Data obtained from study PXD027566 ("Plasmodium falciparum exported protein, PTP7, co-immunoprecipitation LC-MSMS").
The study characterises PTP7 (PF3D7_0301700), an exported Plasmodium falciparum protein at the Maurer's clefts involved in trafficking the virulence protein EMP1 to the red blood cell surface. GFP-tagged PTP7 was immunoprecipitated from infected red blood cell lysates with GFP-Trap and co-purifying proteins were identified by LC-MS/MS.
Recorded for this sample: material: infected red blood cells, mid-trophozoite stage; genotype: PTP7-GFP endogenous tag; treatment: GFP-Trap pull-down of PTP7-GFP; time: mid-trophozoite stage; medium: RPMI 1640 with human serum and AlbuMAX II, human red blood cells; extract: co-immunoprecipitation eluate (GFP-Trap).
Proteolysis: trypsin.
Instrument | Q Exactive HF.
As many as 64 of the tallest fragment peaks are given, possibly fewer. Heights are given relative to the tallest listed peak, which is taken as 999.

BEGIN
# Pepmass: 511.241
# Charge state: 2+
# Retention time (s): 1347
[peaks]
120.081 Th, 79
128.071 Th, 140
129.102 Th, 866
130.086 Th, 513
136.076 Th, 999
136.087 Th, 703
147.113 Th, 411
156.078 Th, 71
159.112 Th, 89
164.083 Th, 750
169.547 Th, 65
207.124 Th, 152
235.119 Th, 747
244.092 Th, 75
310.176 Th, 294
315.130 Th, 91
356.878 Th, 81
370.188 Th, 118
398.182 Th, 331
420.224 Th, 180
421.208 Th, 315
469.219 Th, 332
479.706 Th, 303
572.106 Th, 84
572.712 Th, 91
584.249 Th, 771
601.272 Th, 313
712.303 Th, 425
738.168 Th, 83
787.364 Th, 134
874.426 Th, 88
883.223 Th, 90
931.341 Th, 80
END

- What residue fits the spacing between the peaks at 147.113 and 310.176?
  gap=163.063; residue=tyrosine (Y); residue mass=163.063

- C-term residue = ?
  Lysine, symbol K.

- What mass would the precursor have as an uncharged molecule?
  By the relation M = (m/z − 1.00728) × 2, M is 1020.467 Da.

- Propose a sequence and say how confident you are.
  [+26.0157]-HAYADQYK
Confidence: 0.90

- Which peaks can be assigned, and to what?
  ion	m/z
y1-H2O	129.102
y1-NH3	130.086
imm(Y)	136.076
a1	136.087
y1	147.113
b1	164.083
a2	207.124
b2	235.119
DQ internal	244.092
y2	310.176
ADQ internal	315.130
a3	370.188
b3	398.182
y3-H2O	420.224
y3-NH3	421.208
b4	469.219
b5	584.249
b6	712.303
y6	787.364

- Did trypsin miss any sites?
  No site was missed.

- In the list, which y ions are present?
  y1, y2 and y6.

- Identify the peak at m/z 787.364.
  At m/z 787.364 the ion is y6, which denotes the last 6 residues (YADQYK), charge 1+.